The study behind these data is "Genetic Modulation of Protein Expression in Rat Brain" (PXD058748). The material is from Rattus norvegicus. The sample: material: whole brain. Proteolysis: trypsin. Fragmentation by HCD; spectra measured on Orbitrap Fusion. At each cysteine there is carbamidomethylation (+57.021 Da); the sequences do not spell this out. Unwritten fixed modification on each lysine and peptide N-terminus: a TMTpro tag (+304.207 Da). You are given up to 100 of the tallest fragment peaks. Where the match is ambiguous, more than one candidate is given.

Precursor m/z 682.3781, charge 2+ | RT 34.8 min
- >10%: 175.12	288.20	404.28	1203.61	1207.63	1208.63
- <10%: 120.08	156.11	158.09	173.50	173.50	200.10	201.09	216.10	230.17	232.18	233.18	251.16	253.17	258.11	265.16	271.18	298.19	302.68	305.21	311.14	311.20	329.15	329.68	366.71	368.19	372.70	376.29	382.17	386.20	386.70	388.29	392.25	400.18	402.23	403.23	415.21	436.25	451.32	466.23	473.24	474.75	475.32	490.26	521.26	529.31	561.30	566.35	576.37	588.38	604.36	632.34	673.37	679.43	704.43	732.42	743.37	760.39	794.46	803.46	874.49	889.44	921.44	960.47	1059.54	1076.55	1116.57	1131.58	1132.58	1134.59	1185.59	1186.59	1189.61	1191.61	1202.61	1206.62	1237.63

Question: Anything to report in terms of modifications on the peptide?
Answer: No modifications to list.

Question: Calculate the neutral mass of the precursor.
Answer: 1362.742 Da, calculated as (m/z − 1.00728) × 2.

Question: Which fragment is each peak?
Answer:
  158.09 y1-NH3
  175.12 y1
  200.10 internal-QA
  201.09 internal-AE
  258.11 internal-EQ
  271.18 y2-NH3
  288.20 y2
  305.21 intact tag
  311.14 internal-AEQ-H2O
  329.15 internal-AEQ
  376.29 a1
  386.20 y3-NH3
  400.18 internal-AEQA
  403.23 y3
  404.28 b1
  473.24 y4-NH3
  475.32 b2
  490.26 y4
  561.30 y5
  576.37 a3
  604.36 b3
  632.34 y6
  673.37 prec-H2O^2
  704.43 a4
  732.42 b4
  743.37 y7-NH3
  760.39 y7
  803.46 b5
  874.49 b6
  889.44 y8
  960.47 y9
  1076.55 b8

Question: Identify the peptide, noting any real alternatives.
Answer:
#1 VAEQAASDLR [99%]